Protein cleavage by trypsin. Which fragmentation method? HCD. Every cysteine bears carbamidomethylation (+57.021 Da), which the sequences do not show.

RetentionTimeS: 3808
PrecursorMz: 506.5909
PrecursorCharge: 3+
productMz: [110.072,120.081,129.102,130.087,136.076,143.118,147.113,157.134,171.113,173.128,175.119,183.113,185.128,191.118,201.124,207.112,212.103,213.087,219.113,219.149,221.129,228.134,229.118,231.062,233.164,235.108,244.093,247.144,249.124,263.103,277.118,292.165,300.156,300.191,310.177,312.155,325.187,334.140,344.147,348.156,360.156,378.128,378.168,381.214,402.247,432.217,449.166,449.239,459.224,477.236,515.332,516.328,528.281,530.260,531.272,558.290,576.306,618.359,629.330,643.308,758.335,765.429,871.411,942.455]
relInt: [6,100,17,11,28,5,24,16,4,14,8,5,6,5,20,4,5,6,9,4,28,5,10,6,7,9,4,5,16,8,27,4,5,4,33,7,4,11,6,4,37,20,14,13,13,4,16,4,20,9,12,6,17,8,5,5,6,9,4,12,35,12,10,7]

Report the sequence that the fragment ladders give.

The precursor, m/z 506.5909 with charge state 3+, has neutral mass 1516.751 Da.

y ions read from the C-terminal end; the starting point is water plus a proton (19.018):
y1 147.113: +128.095 = K
y2 310.177: +163.064 = Y
y3 381.214: +71.037 = A
y4 528.281: +147.067 = F
y5 643.308: +115.027 = D
y6 758.335: +115.027 = D
y8 942.455: +184.120 = a gap (could be A + L/I, in either order)
The gap from the last y ion to the whole peptide (MH+) is 575.30, which corresponds to an unresolved gap

b-ion series, N-terminus onward, starting at 1.007 (a proton):
b2 277.118: +276.111 = a gap (could be E + F, in either order)
b3 378.168: +101.050 = T
b4 477.236: +99.068 = V
b5 576.306: +99.070 = V

Together the steps give [276.111]TVV[184.120]DDFAYK, with each open stretch written as its mass.

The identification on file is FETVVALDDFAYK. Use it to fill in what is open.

276.111 Da is FE, whose residues add up to 276.111.
184.120 Da is AL, whose residues add up to 184.121.
Calculated mass 1516.745 Da; observed 1516.751 Da.

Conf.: almost certain
Peak identities:
imm F	120.081
y(1)-H2O+	129.102
y(1)-NH3+	130.087
imm Y	136.076
int(VA-CO)	143.118
y(1)+	147.113
int(AL-CO)	157.134
int(VA)	171.113
int(TV-CO)	173.128
int(TV-H2O)	183.113
int(AL)	185.128
int(FA-CO)	191.118
int(TV)	201.124
int(AY-CO)	207.112
int(FA)	219.113
int(LD)	229.118
int(DD)	231.062
int(AY)	235.108
a(2)+	249.124
int(DF)	263.103
b(2)+	277.118
y(2)-H2O+	292.165
int(ALD)	300.156
int(TVV)	300.191
y(2)+	310.177
int(DFA)	334.140
int(LDD)	344.147
b(3)-H2O+	360.156
int(DDF)	378.128
b(3)+	378.168
y(3)+	381.214
int(DDFA)	449.166
a(4)+	449.239
b(4)-H2O+	459.224
b(4)+	477.236
y(4)+	528.281
b(5)-H2O+	558.290
b(5)+	576.306
b(6)-H2O+	629.330
y(5)+	643.308
y(6)+	758.335
y(8)+	942.455